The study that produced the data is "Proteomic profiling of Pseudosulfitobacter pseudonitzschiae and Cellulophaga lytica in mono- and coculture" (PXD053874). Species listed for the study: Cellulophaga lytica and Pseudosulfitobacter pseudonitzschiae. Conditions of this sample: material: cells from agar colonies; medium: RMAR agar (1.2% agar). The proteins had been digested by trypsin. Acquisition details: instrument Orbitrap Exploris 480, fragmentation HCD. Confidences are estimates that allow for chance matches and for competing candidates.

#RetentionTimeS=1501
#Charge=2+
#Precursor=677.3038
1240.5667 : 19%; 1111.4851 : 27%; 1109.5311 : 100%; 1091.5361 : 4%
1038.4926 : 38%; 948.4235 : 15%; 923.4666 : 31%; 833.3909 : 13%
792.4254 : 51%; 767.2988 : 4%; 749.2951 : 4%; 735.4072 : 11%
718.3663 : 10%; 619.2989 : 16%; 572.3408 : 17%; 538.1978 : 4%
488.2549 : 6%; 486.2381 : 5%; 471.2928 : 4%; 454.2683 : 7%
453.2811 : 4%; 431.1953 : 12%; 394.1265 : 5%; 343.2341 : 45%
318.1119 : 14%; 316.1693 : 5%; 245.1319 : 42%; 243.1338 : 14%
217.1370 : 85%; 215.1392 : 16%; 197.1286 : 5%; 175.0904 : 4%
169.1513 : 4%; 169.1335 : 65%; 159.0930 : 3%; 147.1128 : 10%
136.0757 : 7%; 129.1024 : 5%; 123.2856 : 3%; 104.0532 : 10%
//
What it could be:
#1 LEYDDVMNAQR, strong, 90%
Molecular formula: C56H88N16O21S; Monoisotopic mass: 1352.6031 Da; Backbone bonds with an ion: 6 of 10; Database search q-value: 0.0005; Specificity: one end was not made by the enzyme; Order not fixed by the main ion series: L1-E2, N8-R11
Fragment ions: y4 488.2549, y5 619.2989, y6 718.3663, y7 833.3909, y8 948.4235, y9 1111.4851, b2 243.1338, a2 215.1392, imm(M) 104.0532, imm(Y) 136.0757